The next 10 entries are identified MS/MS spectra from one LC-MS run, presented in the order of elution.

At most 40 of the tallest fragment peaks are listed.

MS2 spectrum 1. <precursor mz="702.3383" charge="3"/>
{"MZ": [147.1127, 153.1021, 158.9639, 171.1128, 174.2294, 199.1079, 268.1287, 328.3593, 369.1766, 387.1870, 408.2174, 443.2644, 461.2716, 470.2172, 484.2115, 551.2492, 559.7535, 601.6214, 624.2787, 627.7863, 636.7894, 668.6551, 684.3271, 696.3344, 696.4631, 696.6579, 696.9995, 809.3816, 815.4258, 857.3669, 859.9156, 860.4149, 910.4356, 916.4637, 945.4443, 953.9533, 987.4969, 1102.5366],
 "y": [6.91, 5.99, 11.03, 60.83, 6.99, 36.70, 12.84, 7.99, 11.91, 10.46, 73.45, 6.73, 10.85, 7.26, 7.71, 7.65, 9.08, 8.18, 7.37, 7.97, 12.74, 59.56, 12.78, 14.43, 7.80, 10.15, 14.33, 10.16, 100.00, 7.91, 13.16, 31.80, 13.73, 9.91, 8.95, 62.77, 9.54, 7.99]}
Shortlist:
- TPSTTGSEGGKDATPGAEEGKK (very likely, 90%)
Elemental formula: C85H141N25O37
Monoisotopic mass: 2103.9920 Da
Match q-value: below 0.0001
Residues the ladder does not order: G6-K11, A13-T14, P15-E18, E19-K21
Fragment ions:
| m/z | ion |
|---|---|
| 147.1127 | y1 |
| 171.1128 | a2 |
| 199.1079 | b2 |
| 268.1287 | b3-H2O |
| 369.1766 | b4-H2O |
| 387.1870 | b4 |
| 408.2174 | y8^2 |
| 443.2644 | y4-H2O |
| 461.2716 | y4 |
| 559.7535 | b12^2 |
| 636.7894 | b14-H2O^2 |
| 668.6551 | y21^3 |
| 696.3344 | precursor-H2O^3 |
| 696.6579 | precursor-NH3^3 |
| 809.3816 | y17^2 |
| 815.4258 | y8 |
| 857.3669 | b10-H2O |
| 859.9156 | y18^2 |
| 910.4356 | y19^2 |
| 945.4443 | y20-NH3^2 |
| 953.9533 | y20^2 |
| 1102.5366 | y11 |

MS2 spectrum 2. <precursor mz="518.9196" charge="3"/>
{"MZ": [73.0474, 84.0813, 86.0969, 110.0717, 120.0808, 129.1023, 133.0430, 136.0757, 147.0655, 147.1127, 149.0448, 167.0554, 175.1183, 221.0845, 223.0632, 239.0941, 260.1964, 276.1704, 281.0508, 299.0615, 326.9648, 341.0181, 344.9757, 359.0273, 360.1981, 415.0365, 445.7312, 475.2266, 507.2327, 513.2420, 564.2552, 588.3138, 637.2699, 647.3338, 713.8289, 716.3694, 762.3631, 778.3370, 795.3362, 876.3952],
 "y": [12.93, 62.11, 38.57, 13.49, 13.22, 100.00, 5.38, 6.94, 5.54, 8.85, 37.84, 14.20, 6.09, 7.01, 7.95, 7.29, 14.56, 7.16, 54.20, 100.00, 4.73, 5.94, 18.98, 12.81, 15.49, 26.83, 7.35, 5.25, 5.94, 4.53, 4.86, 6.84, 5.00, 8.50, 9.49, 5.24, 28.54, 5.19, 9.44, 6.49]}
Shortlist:
- KGEIGGHC(cam)QLDGQR (near certain, 99%)
Elemental formula: C62H103N23O22S
Monoisotopic mass: 1553.7369 Da
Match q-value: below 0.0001
Residues the ladder does not order: G2-I4, G12-Q13
Fragment ions:
| m/z | ion |
|---|---|
| 84.0813 | imm. K-NH3 |
| 86.0969 | imm. L/I |
| 110.0717 | imm. H |
| 133.0430 | imm. C(cam) |
| 175.1183 | y1 |
| 360.1981 | y3 |
| 475.2266 | y4 |
| 507.2327 | y8^2 |
| 513.2420 | precursor-NH3^3 |
| 564.2552 | y10^2 |
| 588.3138 | y5 |
| 713.8289 | y13^2 |
| 716.3694 | y6 |
| 876.3952 | y7 |

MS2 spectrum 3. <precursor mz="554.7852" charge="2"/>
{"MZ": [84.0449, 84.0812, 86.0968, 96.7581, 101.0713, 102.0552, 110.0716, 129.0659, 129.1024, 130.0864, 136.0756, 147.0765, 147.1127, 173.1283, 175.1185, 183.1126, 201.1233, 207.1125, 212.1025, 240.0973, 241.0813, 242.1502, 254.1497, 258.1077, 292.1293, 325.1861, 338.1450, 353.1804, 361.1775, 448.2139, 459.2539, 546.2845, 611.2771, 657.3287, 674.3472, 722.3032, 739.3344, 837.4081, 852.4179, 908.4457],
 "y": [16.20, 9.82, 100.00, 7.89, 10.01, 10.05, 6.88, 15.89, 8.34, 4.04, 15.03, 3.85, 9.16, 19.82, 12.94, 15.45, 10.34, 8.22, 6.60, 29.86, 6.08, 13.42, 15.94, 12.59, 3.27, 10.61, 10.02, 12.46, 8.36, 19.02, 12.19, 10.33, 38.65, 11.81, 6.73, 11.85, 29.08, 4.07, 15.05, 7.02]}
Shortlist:
- LSAYQSPTNK (near certain, 99%)
Elemental formula: C48H77N13O17
Monoisotopic mass: 1107.5560 Da
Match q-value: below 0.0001
Residues the ladder does not order: L1-S2, P7-N9
Fragment ions:
| m/z | ion |
|---|---|
| 84.0449 | imm. Q-NH3 |
| 84.0812 | imm. K-NH3 |
| 86.0968 | imm. L/I |
| 101.0713 | imm. Q |
| 129.1024 | y1-H2O |
| 130.0864 | y1-NH3 |
| 136.0756 | imm. Y |
| 147.1127 | y1 |
| 173.1283 | a2 |
| 183.1126 | b2-H2O |
| 201.1233 | b2 |
| 254.1497 | b3-H2O |
| 292.1293 | int(YQ) |
| 459.2539 | y4 |
| 546.2845 | y5 |
| 674.3472 | y6 |
| 837.4081 | y7 |
| 908.4457 | y8 |
Further peaks fit a co-eluting peptide: EQIQYSGER (2+, m/z 555.26): y1 175.1185, b2 258.1077, y4 448.2139, y5 611.2771, y6 739.3344, y7 852.4179

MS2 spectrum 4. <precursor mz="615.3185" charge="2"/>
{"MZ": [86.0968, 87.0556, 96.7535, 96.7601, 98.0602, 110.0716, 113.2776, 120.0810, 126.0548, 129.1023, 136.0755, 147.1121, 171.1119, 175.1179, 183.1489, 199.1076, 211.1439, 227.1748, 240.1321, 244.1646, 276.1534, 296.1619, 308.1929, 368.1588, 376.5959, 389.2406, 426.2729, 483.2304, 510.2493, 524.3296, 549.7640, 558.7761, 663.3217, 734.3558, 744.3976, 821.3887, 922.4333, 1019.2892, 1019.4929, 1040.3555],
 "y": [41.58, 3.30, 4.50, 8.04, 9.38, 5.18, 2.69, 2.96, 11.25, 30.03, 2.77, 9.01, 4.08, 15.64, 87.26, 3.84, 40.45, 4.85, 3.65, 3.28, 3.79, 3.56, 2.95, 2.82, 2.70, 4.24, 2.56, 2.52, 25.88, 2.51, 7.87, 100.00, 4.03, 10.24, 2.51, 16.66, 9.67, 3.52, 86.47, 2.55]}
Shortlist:
- LPPTSATC(cam)QVR (near certain, 99%)
Elemental formula: C51H88N16O17S
Monoisotopic mass: 1228.6234 Da
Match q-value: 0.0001
Residues the ladder does not order: T7-V10
Fragment ions:
| m/z | ion |
|---|---|
| 86.0968 | imm. L/I |
| 171.1119 | int(PT-CO) |
| 175.1179 | y1 |
| 183.1489 | a2 |
| 199.1076 | int(PT) |
| 211.1439 | b2 |
| 308.1929 | b3 |
| 510.2493 | y9^2 |
| 549.7640 | y10-H2O^2 |
| 558.7761 | y10^2 |
| 663.3217 | y5 |
| 734.3558 | y6 |
| 821.3887 | y7 |
| 922.4333 | y8 |
| 1019.4929 | y9 |

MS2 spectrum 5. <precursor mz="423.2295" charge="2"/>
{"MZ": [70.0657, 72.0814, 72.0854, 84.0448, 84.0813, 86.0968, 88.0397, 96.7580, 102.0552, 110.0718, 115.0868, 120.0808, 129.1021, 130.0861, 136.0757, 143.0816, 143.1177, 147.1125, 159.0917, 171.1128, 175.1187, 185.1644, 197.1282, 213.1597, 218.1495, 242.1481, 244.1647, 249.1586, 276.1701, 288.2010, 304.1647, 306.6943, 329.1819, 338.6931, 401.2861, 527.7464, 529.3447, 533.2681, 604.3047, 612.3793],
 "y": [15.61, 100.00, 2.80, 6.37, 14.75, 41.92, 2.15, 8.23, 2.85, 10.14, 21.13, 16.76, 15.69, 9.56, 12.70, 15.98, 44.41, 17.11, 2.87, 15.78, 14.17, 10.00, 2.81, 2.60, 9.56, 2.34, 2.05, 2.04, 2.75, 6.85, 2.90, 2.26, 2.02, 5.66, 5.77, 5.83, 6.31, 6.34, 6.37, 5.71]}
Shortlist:
- AAVAWEAK (near certain, 99%)
Elemental formula: C39H60N10O11
Monoisotopic mass: 844.4443 Da
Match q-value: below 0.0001
Residues the ladder does not order: W5-E6
Fragment ions:
| m/z | ion |
|---|---|
| 72.0814 | imm. V |
| 84.0448 | imm. E-H2O |
| 84.0813 | imm. K-NH3 |
| 102.0552 | imm. E |
| 115.0868 | a2 |
| 129.1021 | y1-H2O |
| 130.0861 | y1-NH3 |
| 143.0816 | b2 |
| 143.1177 | int(AV-CO) |
| 147.1125 | y1 |
| 159.0917 | imm. W |
| 171.1128 | int(AV) |
| 218.1495 | y2 |
| 242.1481 | b3 |
| 329.1819 | y3-H2O |
| 533.2681 | y4 |
| 604.3047 | y5 |

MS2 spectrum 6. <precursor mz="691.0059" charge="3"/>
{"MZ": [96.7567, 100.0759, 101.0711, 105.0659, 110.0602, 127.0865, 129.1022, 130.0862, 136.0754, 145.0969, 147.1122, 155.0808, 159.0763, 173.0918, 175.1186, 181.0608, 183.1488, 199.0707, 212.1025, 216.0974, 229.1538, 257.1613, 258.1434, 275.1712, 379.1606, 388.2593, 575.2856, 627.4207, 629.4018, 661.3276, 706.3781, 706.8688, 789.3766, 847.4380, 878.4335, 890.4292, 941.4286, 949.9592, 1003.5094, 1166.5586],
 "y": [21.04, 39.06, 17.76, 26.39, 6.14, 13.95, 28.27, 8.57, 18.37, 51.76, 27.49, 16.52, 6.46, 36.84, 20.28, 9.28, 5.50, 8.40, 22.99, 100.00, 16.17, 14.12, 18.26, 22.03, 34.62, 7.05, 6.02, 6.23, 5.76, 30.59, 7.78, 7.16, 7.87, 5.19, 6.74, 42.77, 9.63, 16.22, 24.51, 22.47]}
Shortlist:
- ATGSNNDSETTHQVQLLQK (very likely, 90%)
Elemental formula: C84H139N27O34
Monoisotopic mass: 2069.9978 Da
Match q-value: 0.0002
Residues the ladder does not order: A1-T2, G3-D7, S8-V14, Q15-L16
Fragment ions:
| m/z | ion |
|---|---|
| 101.0711 | imm. Q |
| 129.1022 | y1-H2O |
| 130.0862 | y1-NH3 |
| 145.0969 | a2 |
| 147.1122 | y1 |
| 155.0808 | b2-H2O |
| 173.0918 | b2 |
| 212.1025 | b3-H2O |
| 257.1613 | y2-H2O |
| 258.1434 | y2-NH3 |
| 275.1712 | y2 |
| 388.2593 | y3 |
| 629.4018 | y5 |
| 706.3781 | y12^2 |
| 949.9592 | y17^2 |
Further peaks fit a co-eluting peptide: SQYLTQGTDNVR (2+, m/z 691.34): y1 175.1186, b2 216.0974, b3 379.1606, y6 661.3276, y8 890.4292, y9 1003.5094

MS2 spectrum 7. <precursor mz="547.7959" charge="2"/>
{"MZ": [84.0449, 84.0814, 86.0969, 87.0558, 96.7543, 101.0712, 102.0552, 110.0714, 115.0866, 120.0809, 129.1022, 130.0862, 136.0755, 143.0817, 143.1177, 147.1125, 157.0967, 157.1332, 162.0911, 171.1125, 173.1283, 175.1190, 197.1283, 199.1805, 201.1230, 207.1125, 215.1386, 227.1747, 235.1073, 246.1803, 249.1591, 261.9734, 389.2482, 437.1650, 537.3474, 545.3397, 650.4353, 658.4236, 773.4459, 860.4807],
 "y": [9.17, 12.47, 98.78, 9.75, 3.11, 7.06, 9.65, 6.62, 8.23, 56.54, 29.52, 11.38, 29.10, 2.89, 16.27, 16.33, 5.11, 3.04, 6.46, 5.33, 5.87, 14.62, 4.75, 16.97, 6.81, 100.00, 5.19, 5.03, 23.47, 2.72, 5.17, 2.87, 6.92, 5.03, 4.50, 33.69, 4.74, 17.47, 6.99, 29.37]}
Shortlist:
- SFSDIGVTLR (near certain, 99%)
Elemental formula: C48H79N13O16
Monoisotopic mass: 1093.5768 Da
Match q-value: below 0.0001
Residues the ladder does not order: S1-F2, G6-V7, T8-L9
Fragment ions:
| m/z | ion |
|---|---|
| 86.0969 | imm. L/I |
| 120.0809 | imm. F |
| 129.1022 | int(GV-CO) |
| 143.1177 | int(IG-CO) |
| 157.0967 | int(GV) |
| 171.1125 | int(IG) |
| 173.1283 | int(VT-CO) |
| 175.1190 | y1 |
| 197.1283 | int(TL-H2O) |
| 201.1230 | int(VT) |
| 207.1125 | a2 |
| 215.1386 | int(TL) |
| 235.1073 | b2 |
| 389.2482 | y3 |
| 437.1650 | b4 |
| 545.3397 | y5 |
| 658.4236 | y6 |
| 773.4459 | y7 |
| 860.4807 | y8 |

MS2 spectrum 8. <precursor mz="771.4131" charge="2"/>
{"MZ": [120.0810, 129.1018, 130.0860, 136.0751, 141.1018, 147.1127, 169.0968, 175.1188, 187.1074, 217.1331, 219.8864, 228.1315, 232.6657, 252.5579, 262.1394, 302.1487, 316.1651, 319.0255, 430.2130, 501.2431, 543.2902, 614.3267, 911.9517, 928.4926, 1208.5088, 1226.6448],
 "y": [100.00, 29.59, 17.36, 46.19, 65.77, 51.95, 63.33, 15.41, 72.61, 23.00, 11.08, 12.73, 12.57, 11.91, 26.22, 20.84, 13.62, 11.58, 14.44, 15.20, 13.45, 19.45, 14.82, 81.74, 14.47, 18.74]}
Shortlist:
- APFGQLPILEVDDK (very likely, 90%)
Elemental formula: C71H112N16O22
Monoisotopic mass: 1540.8137 Da
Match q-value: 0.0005
Residues the ladder does not order: A1-P2, G4-Q5, P7-D12
Fragment ions:
| m/z | ion |
|---|---|
| 120.0810 | imm. F |
| 129.1018 | y1-H2O |
| 130.0860 | y1-NH3 |
| 141.1018 | a2 |
| 147.1127 | y1 |
| 169.0968 | b2 |
| 262.1394 | y2 |
| 302.1487 | int(PFG) |
| 316.1651 | b3 |
| 501.2431 | b5 |
| 543.2902 | int(PFGQL) |
| 614.3267 | b6 |
| 928.4926 | y8 |
| 1226.6448 | y11 |

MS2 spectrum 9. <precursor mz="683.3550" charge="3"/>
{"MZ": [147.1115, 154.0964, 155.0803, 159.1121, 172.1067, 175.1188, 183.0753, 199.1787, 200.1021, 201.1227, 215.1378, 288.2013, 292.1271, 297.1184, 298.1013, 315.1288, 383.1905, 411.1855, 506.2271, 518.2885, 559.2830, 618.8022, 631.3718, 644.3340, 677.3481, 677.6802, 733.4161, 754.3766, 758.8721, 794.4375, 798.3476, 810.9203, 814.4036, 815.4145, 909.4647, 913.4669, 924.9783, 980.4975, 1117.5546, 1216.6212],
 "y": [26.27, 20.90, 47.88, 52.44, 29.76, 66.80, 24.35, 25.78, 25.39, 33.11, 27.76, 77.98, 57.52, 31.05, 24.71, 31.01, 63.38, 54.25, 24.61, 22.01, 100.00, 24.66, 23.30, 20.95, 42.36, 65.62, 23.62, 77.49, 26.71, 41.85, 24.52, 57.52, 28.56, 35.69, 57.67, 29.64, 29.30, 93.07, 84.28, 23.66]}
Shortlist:
- QADLLGYAVHADYITEIR (near certain, 99%)
Elemental formula: C92H142N24O29
Monoisotopic mass: 2047.0375 Da
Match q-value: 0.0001
Residues the ladder does not order: Q1-A2, G6-Y7, T15-E16
Fragment ions:
| m/z | ion |
|---|---|
| 172.1067 | a2 |
| 175.1188 | y1 |
| 183.0753 | b2-NH3 |
| 200.1021 | b2 |
| 215.1378 | int(IT) |
| 288.2013 | y2 |
| 292.1271 | int(GYA) |
| 297.1184 | b3-H2O |
| 298.1013 | b3-NH3 |
| 315.1288 | b3 |
| 411.1855 | b4-NH3 |
| 518.2885 | y4 |
| 559.2830 | y9^2 |
| 618.8022 | b12-H2O^2 |
| 631.3718 | y5 |
| 644.3340 | y11^2 |
| 677.3481 | precursor-H2O^3 |
| 677.6802 | precursor-NH3^3 |
| 754.3766 | y13^2 |
| 794.4375 | y6 |
| 810.9203 | y14^2 |
| 814.4036 | b8-H2O |
| 909.4647 | y7 |
| 913.4669 | b9-H2O |
| 924.9783 | y16^2 |
| 980.4975 | y8 |
| 1117.5546 | y9 |
| 1216.6212 | y10 |

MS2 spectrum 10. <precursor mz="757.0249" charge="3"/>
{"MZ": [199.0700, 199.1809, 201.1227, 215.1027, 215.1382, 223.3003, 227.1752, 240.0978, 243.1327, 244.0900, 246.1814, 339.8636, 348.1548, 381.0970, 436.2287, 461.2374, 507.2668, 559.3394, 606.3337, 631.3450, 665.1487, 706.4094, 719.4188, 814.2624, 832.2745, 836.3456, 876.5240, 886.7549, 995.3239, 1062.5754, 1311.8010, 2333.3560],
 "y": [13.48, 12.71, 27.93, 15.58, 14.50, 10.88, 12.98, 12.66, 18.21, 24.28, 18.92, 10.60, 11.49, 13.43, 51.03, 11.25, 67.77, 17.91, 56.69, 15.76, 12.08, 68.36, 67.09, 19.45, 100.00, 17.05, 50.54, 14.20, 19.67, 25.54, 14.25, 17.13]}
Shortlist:
- (pyro)-QGDDGDNFYIVDAGIFEAIVK (very likely, 90%)
Elemental formula: C103H149N23O35
Monoisotopic mass: 2268.0586 Da
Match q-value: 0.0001
Residues the ladder does not order: Q1-F8, I10-V11, D12-A13, G14-I15, E17-I19, V20-K21
Fragment ions:
| m/z | ion |
|---|---|
| 244.0900 | int(DAG) |
| 246.1814 | y2 |
| 348.1548 | int(FEA) |
| 381.0970 | b4-H2O |
| 461.2374 | int(IFEA) |
| 559.3394 | y5 |
| 706.4094 | y6 |
| 814.2624 | b8-H2O |
| 832.2745 | b8 |
| 876.5240 | y8 |
| 995.3239 | b9 |
| 1062.5754 | y10 |

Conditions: The sample is from Trichoplax sp. H2. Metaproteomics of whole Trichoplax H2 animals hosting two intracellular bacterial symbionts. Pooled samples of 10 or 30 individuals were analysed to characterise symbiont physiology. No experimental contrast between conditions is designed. Sample conditions: material: whole animals. Peptides were generated by digestion with trypsin. Instrument: Q Exactive, HCD.